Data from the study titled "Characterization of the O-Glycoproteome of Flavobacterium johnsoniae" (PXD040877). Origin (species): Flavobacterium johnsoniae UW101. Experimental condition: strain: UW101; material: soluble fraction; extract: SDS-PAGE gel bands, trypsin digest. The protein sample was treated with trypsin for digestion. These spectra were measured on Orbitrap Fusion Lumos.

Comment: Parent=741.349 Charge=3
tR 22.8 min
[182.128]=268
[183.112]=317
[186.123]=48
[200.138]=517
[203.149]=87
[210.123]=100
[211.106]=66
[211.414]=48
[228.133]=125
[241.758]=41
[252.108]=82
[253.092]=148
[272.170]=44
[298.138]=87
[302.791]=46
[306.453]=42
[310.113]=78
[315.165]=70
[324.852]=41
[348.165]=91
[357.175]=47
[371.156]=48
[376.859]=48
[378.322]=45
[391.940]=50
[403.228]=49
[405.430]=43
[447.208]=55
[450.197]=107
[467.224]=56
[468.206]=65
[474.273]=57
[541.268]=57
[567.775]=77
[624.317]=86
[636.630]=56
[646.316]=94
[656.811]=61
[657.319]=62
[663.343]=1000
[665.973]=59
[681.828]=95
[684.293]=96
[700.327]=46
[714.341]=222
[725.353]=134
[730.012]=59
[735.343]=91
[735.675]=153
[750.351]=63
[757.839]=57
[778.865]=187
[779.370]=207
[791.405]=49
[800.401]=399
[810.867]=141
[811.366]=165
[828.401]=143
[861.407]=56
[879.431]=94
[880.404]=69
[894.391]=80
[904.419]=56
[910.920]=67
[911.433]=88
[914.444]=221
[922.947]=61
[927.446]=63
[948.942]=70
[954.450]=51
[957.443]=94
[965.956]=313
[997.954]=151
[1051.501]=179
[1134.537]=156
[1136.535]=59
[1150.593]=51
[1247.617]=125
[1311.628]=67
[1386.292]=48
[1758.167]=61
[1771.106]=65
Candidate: QVSSTVGHDLM[+15.9949]HNHPYAER[+28.0313] - fairly confident
Modified residues: oxidation on M11 and dimethylation on R19
Calculated monoisotopic mass: 2221.0334 Da
Intensity explained: 59%
From protein: GHMP kinase (Fjoh_1389, A5FK40)
Protein positions: 226-244
Species: Flavobacterium johnsoniae
Neutral mass: 2221.025 Da
Order not shown by the fragments: Q1-V2, T5-V6, G7-D9, L10-M11, P15-Y16, A17-E18
Explained peaks:
* 663.343 = y(5)
* 200.138 = a(2)
* 800.401 = y(6)
* 965.956 = y(17)-CH4SO²⁺
* 914.444 = y(7)
* 779.370 = b(8)-NH3
* 778.865 = y(13)-CH4SO²⁺
* 1051.501 = y(8)
* 811.366 = y(13)²⁺ 13C
* 1134.537 = y(9)-CH4SO
* 735.675 = parent-NH3³⁺
* 997.954 = y(17)²⁺
* 253.092 = int HD
* 810.867 = y(13)²⁺
* 1247.617 = y(10)-CH4SO
* 228.133 = b(2)
* 210.123 = b(2)-H2O
* 646.316 = y(5)-NH3
* 735.343 = parent-H2O³⁺
* 298.138 = b(3)-NH3
* 203.149 = y(1)
* 252.108 = int HN
* 894.391 = b(9)-NH3
* 310.113 = int GHD
* 315.165 = b(3)
* 910.920 = y(15)²⁺
* 1311.628 = y(10)
* 211.106 = b(2)-NH3
* 636.630 = y(16)³⁺
* 447.208 = b(9)-H2O²⁺
* 954.450 = y(16)²⁺
* 403.228 = y(3)
* 186.123 = y(1)-NH3